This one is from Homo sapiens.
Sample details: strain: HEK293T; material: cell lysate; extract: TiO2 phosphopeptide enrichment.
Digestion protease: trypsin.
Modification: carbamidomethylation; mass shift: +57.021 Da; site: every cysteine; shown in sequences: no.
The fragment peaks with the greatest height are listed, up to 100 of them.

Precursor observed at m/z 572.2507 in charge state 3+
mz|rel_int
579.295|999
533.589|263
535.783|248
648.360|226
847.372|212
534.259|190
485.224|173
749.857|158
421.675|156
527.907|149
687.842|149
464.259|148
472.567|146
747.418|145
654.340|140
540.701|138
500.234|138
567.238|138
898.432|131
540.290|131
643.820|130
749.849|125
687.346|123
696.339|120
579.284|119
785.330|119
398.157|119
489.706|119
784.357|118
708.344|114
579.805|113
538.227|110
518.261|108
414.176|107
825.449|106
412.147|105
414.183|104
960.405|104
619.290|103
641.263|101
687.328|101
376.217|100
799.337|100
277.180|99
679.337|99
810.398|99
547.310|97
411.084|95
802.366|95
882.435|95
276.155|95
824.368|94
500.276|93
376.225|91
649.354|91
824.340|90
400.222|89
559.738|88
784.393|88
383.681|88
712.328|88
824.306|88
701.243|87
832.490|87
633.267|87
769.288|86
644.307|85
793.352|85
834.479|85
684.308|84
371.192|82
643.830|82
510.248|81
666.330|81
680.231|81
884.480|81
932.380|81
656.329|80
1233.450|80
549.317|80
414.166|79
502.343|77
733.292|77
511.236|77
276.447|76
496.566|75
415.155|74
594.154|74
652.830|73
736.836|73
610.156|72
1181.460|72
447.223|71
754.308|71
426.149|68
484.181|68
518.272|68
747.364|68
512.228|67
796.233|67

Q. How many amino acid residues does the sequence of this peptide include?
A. Length: 15 residues.

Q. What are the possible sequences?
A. ENS(ph)FSADHVTTAVEK (confidence 0.90); alternatively ENSFS(ph)ADHVTTAVEK (confidence 0.05)
These differ only in where the modification sits.

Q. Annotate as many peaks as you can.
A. 276.155 -> y2 | 411.084 -> b3 | 535.783 -> y10^2 | 547.310 -> y5 | 579.295 -> y11^2 | 643.820 -> y12-H2O^2 | 644.307 -> y12-NH3^2 | 648.360 -> y6 | 652.830 -> y12^2 | 687.346 -> y13-H3PO4^2 | 687.842 -> y13-H3PO4^2 iso1 | 733.292 -> b7-H3PO4 | 747.418 -> y7 | 784.357 -> y14-H2O^2 | 793.352 -> y14^2 | 884.480 -> y8

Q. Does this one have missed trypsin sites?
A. None.